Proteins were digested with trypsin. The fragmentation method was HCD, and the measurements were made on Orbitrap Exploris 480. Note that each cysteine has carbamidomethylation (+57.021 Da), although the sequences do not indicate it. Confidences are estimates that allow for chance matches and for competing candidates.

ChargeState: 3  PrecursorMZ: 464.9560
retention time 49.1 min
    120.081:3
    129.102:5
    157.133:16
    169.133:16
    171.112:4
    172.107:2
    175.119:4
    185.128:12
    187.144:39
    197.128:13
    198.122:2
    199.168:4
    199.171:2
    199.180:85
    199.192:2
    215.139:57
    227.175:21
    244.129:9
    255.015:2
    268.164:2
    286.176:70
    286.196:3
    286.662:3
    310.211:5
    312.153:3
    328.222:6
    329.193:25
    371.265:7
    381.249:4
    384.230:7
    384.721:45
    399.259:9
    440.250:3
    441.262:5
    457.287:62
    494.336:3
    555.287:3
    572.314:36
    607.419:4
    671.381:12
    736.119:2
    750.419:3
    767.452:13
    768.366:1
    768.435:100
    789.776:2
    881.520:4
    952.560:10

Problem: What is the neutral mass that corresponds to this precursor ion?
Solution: Result 1391.846 Da; calc: (m/z − 1.00728) × 3.

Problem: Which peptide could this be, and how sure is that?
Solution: LITLAIPVN[Deamidated]KPGR
Assignment confidence: 98%
Could also be: none

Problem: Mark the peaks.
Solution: 175.119 y1 +R, 329.193 y3 +PG, 457.287 y4 +K, 572.314 y5 +N[Deamidated], 286.662 y5^2, 671.381 y6 +V, 768.435 y7 +P, 384.721 y7^2, 881.520 y8 +I, 441.262 y8^2, 952.560 y9 +A, 227.175 b2 +LI, 328.222 b3 +T, 555.287 y5-NH3, 310.211 b3-H2O, 494.336 b5-H2O, 607.419 b6-H2O, 199.180 a2, 157.133 LA-CO internal, 169.133 PV-CO internal, 185.128 LA internal, 187.144 IT-CO internal, 197.128 PV internal, 215.139 IT internal, 244.129 N[Deamidated]K internal, 268.164 TLA-H2O internal, 286.176 TLA internal, 312.153 PVN[Deamidated] internal, 381.249 AIPV internal, 399.259 ITLA internal, 440.250 PVN[Deamidated]K internal

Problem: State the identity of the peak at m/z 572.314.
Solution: Ion y5 is the peak at m/z 572.314: the last 5 residues (NKPGR), charge 1+.